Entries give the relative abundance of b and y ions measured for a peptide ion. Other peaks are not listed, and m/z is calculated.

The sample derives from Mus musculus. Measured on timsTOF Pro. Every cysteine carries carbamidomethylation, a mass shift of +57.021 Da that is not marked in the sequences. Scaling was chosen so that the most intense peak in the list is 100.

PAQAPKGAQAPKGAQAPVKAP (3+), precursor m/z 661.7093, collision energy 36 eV
297.156	31	b_3
297.174	4	b_6++
315.203	20	y_3
368.193	37	b_4
414.271	9	y_4
425.233	23	b_9++
460.751	30	b_10++
465.246	26	b_5
509.277	24	b_11++
511.324	20	y_5
532.317	29	y_11++
567.835	9	y_12++
582.361	24	y_6
593.341	22	b_6
601.836	20	b_13++
637.354	32	b_14++
650.362	14	b_7
667.383	16	y_14++
701.383	18	b_15++
710.420	8	y_7
721.399	3	b_8
736.902	66	b_16++
781.457	21	y_8
785.428	38	b_17++
808.468	39	y_17++
834.963	100	b_18++
838.478	10	y_9
843.986	22	y_18++
849.458	15	b_9
899.010	44	b_19++
908.015	42	y_19++
920.495	52	b_10
934.529	16	b_20++
943.534	23	y_20++
966.573	18	y_10
1017.548	10	b_11
1063.626	10	y_11

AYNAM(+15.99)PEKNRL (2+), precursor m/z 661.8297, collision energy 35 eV
349.151	47	b_3
402.246	33	y_3
420.188	23	b_4
530.341	39	y_4
567.223	43	b_5
659.383	29	y_5
756.436	100	y_6
793.319	20	b_7
903.472	48	y_7
974.509	11	y_8
1035.456	19	b_9
1088.552	16	y_9

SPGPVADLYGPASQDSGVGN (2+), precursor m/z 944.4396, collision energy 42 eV
339.166	70	b_4
438.235	51	b_5
676.290	92	y_7
737.383	45	b_8
763.322	24	y_8
900.446	35	b_9
957.468	100	b_10
988.433	55	y_11

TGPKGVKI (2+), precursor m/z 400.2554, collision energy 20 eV
384.224	46	b_4
416.287	40	y_4
441.246	35	b_5
540.314	100	b_6
544.382	42	y_5
641.434	38	y_6
668.409	55	b_7
698.456	35	y_7

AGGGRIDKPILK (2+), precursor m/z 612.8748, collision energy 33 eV
399.210	37	b_5
470.334	100	y_4
598.429	55	y_5
627.321	64	b_7
713.456	24	y_6
755.416	51	b_8
852.469	26	b_9
965.553	21	b_10

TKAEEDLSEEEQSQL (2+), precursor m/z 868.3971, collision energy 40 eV
347.193	76	y_3
475.251	94	y_4
559.272	63	b_5
604.294	100	y_5
674.299	72	b_6
733.336	79	y_6
787.383	54	b_7
874.415	88	b_8
949.411	33	y_8
1003.458	70	b_9

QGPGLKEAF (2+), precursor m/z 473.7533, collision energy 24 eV
366.166	63	y_3
494.261	67	y_4
581.341	60	b_6
607.345	56	y_5
664.366	46	y_6
710.383	28	b_7
761.419	100	y_7
781.420	13	b_8
818.441	29	y_8

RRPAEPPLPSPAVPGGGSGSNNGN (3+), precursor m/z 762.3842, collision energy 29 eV
304.125	71	y_3
459.269	63	b_8++
505.200	52	y_5
507.796	10	b_9++
551.312	61	b_10++
684.891	100	b_13++
763.297	69	y_9
790.439	44	b_16++
862.466	65	b_18++
890.976	68	b_19++
917.371	54	y_11
991.514	51	b_21++
1016.439	45	y_12
1048.535	41	b_22++
1077.046	79	b_23++